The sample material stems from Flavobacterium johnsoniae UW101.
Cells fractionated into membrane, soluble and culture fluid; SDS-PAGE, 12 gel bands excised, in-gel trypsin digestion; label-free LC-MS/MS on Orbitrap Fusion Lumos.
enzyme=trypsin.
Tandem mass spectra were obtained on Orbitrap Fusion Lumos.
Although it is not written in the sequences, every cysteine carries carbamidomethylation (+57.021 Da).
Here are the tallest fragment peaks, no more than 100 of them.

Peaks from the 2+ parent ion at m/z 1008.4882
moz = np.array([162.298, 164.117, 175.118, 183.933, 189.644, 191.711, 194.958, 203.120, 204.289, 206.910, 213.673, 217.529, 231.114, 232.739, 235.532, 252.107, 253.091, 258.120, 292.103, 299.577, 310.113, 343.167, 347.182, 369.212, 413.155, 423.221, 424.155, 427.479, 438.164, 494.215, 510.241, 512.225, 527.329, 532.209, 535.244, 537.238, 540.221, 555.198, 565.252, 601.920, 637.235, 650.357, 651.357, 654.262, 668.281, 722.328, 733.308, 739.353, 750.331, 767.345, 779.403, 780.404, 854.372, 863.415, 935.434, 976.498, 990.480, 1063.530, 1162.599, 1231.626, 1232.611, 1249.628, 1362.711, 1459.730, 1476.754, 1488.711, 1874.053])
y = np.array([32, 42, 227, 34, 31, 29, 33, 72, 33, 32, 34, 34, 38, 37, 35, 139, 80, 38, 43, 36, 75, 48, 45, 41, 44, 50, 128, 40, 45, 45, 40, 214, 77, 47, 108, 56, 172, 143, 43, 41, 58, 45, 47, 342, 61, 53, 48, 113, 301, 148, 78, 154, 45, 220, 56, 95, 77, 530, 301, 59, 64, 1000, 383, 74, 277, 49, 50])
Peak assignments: [(175.12, "y1 +R"), (535.24, "y5"), (750.33, "y7 +SQ"), (863.42, "y8 +I"), (976.50, "y9 +I"), (1063.53, "y10 +S"), (1162.60, "y11 +V"), (1249.63, "y12 +S"), (1362.71, "y13 +I"), (1476.75, "y14 +N"), (231.11, "b2 +VM"), (540.22, "b5 +GDH"), (654.26, "b6 +N"), (767.35, "b7 +I"), (854.37, "b8 +S"), (733.31, "y7-17"), (1231.63, "y12-18"), (1232.61, "y12-17"), (1459.73, "y14-17"), (637.24, "b6-17"), (935.43, "b9-18"), (512.23, "b10-17(2+)"), (203.12, "a2"), (739.35, "a7"), (252.11, "internal HN"), (253.09, "internal DH"), (310.11, "internal GDH"), (424.16, "internal GDHN")]
Sequences that fit:
  VMGDHNISVSIISQGSSER [0.99]
Modified residues: none | Precursor error: -6.1 ppm | Matched intensity: 73% | Backbone bonds with an ion: 11 of 18 | Measured neutral mass: 2014.962 Da | Stretches of unproven order: V1-M2, G3-H5, S13-Q14, G15-E18